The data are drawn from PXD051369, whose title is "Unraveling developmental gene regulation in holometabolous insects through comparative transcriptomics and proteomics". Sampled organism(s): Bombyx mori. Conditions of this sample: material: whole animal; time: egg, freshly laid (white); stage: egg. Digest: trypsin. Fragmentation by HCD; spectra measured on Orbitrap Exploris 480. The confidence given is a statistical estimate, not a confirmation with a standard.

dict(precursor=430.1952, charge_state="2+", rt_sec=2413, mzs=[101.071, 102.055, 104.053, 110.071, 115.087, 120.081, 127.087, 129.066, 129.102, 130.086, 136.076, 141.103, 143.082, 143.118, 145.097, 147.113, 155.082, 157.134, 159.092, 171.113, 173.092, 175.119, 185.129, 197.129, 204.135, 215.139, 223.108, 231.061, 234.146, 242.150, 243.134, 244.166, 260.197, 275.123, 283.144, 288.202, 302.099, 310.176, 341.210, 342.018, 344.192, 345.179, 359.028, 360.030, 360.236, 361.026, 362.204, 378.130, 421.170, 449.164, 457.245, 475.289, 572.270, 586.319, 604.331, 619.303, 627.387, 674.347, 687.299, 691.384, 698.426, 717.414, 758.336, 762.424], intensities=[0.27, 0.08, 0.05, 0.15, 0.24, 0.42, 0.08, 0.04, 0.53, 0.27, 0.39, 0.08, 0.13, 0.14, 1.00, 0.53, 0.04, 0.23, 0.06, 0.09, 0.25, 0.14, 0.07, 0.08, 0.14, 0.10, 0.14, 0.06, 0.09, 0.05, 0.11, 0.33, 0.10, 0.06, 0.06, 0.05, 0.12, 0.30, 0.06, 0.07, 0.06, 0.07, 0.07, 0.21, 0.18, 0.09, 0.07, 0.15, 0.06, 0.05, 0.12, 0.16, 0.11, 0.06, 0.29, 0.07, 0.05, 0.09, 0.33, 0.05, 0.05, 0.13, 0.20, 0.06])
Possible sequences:
1. TADDFYK - secure
Modified residues: none; Elemental formula: C39H54N8O14; Theoretical neutral mass: 858.3759 Da; Share of listed intensity explained: 48%; Cleavages seen: 6 of 6; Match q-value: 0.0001; Observed mass: 858.376 Da
Matched peaks: 120.081 -> immonium F, 129.102 -> y1-H2O, 130.086 -> y1-NH3, 136.076 -> immonium Y, 145.097 -> a2, 147.113 -> y1, 155.082 -> b2-H2O, 173.092 -> b2, 302.099 -> int(ADD), 310.176 -> y2, 378.130 -> int(DDF), 449.164 -> int(ADDF), 457.245 -> y3, 572.270 -> y4, 687.299 -> y5, 758.336 -> y6